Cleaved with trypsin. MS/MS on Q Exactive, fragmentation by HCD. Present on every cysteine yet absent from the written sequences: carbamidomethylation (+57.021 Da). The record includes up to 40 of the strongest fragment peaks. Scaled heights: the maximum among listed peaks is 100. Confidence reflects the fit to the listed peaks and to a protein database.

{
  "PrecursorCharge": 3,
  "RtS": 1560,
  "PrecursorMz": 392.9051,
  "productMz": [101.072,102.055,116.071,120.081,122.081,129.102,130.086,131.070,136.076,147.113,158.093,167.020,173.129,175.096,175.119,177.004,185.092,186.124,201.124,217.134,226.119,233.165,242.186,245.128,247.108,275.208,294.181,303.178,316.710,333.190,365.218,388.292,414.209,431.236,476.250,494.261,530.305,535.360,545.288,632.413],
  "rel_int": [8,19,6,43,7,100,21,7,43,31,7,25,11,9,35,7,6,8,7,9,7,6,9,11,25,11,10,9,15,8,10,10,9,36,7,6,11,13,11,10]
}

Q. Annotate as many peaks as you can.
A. y1 +K (147.113), y2 +K (275.208), y3 +L (388.292), y4 +F (535.360), y5 +P (632.413), y5²⁺ (316.710), b5 (545.288), y1-H2O (129.102), y1-NH3 (130.086), y6-H2O²⁺ (365.218), F immonium (120.081)

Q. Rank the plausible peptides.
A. KTTVDPFLKK (99%)

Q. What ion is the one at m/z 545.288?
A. The ion b5 accounts for m/z 545.288: the first 5 residues (KTTVD), charge 1+.

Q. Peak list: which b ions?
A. b5.